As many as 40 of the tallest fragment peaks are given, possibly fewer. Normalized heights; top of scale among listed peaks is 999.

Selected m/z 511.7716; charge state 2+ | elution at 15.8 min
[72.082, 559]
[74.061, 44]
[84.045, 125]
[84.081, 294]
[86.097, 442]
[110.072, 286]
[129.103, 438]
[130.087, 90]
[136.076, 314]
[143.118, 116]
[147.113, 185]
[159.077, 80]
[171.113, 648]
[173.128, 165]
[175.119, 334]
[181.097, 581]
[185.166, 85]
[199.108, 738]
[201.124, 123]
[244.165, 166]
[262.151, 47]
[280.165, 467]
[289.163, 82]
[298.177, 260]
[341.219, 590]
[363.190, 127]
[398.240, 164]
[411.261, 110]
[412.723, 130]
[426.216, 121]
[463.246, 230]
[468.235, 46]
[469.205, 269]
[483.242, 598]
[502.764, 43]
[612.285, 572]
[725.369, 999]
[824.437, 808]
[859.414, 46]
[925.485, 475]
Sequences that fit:
* PTVLEGHNR (99%)
Precursor mass error: -1.8 ppm | Explained intensity: 75% | Observed mass: 1021.529 Da | Stretches of unproven order: G6-H7
Explained peaks:
[72.082, 559] (imm(V))
[74.061, 44] (imm(T))
[84.045, 125] (imm(E-H2O))
[84.081, 294] (?)
[86.097, 442] (imm(L/I))
[110.072, 286] (imm(H))
[129.103, 438] (?)
[130.087, 90] (?)
[136.076, 314] (?)
[143.118, 116] (?)
[147.113, 185] (?)
[159.077, 80] (?)
[171.113, 648] (a2)
[173.128, 165] (internal TV-CO)
[175.119, 334] (y1)
[181.097, 581] (b2-H2O)
[185.166, 85] (?)
[199.108, 738] (b2)
[201.124, 123] (internal TV)
[244.165, 166] (?)
[262.151, 47] (?)
[280.165, 467] (b3-H2O)
[289.163, 82] (y2)
[298.177, 260] (b3)
[341.219, 590] (?)
[363.190, 127] (y6++)
[398.240, 164] (?)
[411.261, 110] (b4)
[412.723, 130] (y7++)
[426.216, 121] (?)
[463.246, 230] (y8++)
[468.235, 46] (?)
[469.205, 269] (?)
[483.242, 598] (y4)
[502.764, 43] (precursor-H2O++)
[612.285, 572] (y5)
[725.369, 999] (y6)
[824.437, 808] (y7)
[859.414, 46] (?)
[925.485, 475] (y8)

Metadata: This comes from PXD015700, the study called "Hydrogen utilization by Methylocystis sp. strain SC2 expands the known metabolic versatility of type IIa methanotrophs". The biological material was derived from Methylocystis hydrogenophila. Sample details: strain: SC2; material: cells. The proteins were cleaved with trypsin. Instrument for these spectra: Q Exactive.